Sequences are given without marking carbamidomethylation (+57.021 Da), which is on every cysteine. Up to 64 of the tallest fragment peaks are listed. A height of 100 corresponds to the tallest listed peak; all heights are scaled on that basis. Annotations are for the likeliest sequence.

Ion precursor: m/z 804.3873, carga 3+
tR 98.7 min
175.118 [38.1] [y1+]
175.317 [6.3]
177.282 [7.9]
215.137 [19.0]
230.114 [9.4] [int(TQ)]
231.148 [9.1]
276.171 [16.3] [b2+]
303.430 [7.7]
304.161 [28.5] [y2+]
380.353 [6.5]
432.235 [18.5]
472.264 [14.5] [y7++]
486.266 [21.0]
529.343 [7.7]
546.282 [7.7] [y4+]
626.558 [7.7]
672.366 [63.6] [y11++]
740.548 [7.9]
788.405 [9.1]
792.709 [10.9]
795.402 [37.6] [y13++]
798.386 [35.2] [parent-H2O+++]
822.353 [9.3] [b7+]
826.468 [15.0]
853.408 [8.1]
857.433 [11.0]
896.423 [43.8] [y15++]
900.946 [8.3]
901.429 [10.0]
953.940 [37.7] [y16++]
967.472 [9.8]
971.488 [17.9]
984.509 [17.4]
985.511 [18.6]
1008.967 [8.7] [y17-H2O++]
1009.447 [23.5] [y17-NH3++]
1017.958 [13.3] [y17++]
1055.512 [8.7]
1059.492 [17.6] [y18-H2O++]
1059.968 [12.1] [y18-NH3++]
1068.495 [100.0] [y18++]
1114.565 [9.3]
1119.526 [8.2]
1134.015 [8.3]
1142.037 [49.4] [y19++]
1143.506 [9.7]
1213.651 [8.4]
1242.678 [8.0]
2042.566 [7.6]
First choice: KFTQDSDMDLSAEIQRLEER, firm, 99%
Chemical formula: C100H163N29O38S | Calculated mass: 2410.1435 Da | Precursor mass error: -1.4 ppm | Share of listed intensity explained: 64% | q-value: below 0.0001 | Order not fixed by the main ion series: S6-D7, M8-D9, L10-E13, I14-R16, L17-E18

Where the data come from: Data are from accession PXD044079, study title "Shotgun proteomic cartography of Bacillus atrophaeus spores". The specimen is from Bacillus atrophaeus ATCC 9372. Recorded for this sample: strain: ATCC 9372; material: spores; extract: SDS-PAGE single band, trypsin digest. Digested with trypsin. Instrument | Q Exactive HF.